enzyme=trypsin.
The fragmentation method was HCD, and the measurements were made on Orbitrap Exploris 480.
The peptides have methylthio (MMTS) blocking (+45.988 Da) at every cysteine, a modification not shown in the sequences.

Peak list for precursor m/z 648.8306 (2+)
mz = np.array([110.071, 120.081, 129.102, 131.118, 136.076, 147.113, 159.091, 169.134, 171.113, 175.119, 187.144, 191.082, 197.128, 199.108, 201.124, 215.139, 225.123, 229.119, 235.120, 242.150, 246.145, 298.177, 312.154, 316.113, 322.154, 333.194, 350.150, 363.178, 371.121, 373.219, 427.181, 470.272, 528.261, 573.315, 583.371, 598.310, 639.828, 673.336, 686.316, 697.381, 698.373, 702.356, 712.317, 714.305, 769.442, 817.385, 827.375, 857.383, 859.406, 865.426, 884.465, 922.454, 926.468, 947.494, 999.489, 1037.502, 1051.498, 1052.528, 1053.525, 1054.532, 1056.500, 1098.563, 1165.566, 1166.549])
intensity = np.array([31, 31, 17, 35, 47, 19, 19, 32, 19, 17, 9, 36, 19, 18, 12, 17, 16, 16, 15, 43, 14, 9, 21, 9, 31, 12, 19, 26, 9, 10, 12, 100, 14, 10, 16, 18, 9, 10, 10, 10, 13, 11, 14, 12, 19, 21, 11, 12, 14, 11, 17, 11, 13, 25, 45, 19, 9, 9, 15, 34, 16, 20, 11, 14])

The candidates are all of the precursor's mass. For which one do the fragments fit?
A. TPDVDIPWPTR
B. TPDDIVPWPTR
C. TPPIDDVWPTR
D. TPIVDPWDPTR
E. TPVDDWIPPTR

(E)
Count of matched b and y ions: 7 for A, 5 for B, 5 for C, 5 for D and 11 for E.

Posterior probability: 99%
Peaks accounted for: 175.119 -> y1; 373.219 -> y3; 470.272 -> y4; 769.442 -> y6; 884.465 -> y7; 999.489 -> y8; 1098.563 -> y9; 598.310 -> y10++; 199.108 -> b2; 298.177 -> b3; 714.305 -> b6; 171.113 -> a2; 686.316 -> a6; 639.828 -> prec-H2O++; 312.154 -> internal-PVD; 427.181 -> internal-PVDD; 159.091 -> immonium W